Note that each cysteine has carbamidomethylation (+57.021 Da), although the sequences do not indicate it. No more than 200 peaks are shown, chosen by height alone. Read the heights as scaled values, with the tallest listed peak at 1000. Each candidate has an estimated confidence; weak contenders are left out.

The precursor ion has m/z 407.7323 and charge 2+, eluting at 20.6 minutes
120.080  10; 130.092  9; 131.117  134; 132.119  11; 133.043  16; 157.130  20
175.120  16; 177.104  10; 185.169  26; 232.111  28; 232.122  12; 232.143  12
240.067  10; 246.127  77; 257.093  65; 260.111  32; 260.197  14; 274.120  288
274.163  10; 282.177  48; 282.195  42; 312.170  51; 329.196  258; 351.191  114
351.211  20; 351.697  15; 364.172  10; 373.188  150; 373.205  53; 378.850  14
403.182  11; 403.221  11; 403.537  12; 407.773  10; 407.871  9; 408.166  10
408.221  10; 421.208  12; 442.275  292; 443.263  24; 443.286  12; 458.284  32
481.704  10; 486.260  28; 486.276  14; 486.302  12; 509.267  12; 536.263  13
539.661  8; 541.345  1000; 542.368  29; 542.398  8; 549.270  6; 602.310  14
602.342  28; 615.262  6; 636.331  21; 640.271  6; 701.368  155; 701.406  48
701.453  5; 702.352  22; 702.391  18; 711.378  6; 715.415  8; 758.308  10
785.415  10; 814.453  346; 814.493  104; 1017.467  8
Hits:
  LCVIPGR (firm, 99%)
Modified residues: only the fixed ones | Molecular formula: C35H63N11O9S | Theoretical neutral mass: 813.4531 Da | Precursor error: -3.7 ppm | Bond coverage: 6 of 6 | From protein: Oxidoreductase, short chain dehydrogenase/reductase family protein (X801_05569, A0A1S8WW40) | Precursor neutral mass: 813.450 Da
Assignments: [(133.04, "C(cam) immonium"), (175.12, "y1"), (232.14, "y2"), (246.13, "a2"), (274.12, "b2"), (312.17, "y3-17"), (329.20, "y3"), (351.19, "y6^2"), (373.19, "b3"), (442.28, "y4"), (486.28, "b4"), (541.35, "y5"), (701.37, "y6"), (814.45, "parent")]

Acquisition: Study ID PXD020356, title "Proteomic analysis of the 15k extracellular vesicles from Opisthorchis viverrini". The sample analysed here came from Opisthorchis viverrini. Sample conditions: material: extracellular vesicles pelleting at 15,000 g (microvesicles); extract: EV cargo (luminal) proteins. Digestion was done with trypsin. Run on TripleTOF 6600.